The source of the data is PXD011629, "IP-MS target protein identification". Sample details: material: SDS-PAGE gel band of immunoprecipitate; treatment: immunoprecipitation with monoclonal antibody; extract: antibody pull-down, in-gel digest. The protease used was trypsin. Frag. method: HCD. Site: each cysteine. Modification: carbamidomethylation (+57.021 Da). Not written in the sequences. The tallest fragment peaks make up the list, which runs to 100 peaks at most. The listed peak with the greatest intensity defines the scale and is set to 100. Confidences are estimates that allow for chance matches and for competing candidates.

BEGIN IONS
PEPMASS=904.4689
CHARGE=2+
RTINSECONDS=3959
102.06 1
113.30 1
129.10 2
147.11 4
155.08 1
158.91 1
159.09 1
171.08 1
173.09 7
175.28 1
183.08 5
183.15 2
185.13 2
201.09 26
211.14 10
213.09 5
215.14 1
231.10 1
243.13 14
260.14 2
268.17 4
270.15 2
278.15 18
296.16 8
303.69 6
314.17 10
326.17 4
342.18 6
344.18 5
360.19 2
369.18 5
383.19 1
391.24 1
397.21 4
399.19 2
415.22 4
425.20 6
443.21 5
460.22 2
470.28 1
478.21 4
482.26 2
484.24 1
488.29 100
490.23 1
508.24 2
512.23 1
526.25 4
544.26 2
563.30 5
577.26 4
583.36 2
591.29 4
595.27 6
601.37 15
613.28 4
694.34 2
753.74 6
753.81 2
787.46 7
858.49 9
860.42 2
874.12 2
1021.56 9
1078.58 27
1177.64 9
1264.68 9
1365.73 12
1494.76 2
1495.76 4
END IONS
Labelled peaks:
m/z 147.11: y1
m/z 278.15: y2
m/z 391.24: y3
m/z 488.29: y4
m/z 601.37: y5
m/z 787.46: y6
m/z 858.49: y7
m/z 1021.56: y8
m/z 1078.58: y9
m/z 1177.64: y10
m/z 1264.68: y11
m/z 1365.73: y12
m/z 1494.76: y13
m/z 201.09: b2
m/z 314.17: b3
m/z 443.21: b4
m/z 544.26: b5
m/z 129.10: y1-H2O
m/z 260.14: y2-H2O
m/z 470.28: y4-H2O
m/z 183.08: b2-H2O
m/z 296.16: b3-H2O
m/z 425.20: b4-H2O
m/z 526.25: b5-H2O
m/z 613.28: b6-H2O
m/z 102.06: a1
m/z 173.09: a2
m/z 415.22: a4
m/z 183.15: LP-CO internal
m/z 185.13: AL internal
m/z 211.14: LP internal
m/z 213.09: ET-H2O internal
m/z 215.14: LE-CO internal
m/z 231.10: ET internal
m/z 243.13: LE internal
m/z 326.17: LET-H2O internal
m/z 342.18: PLM internal
m/z 344.18: LET internal
m/z 478.21: GYAW internal
m/z 159.09: W immonium
Best hit: EALETSVGYAWLPLMK - 0.99
Elemental formula: C84H130N18O24S; Calculated mass: 1806.9226 Da; Share of listed intensity explained: 82%; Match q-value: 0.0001; Protein: Dedicator of cytokinesis protein 10 (DOCK10, Q96BY6); Location: 781-796; Taxon: Homo sapiens; Measured neutral mass: 1806.923 Da; Order taken from the database: E1-A2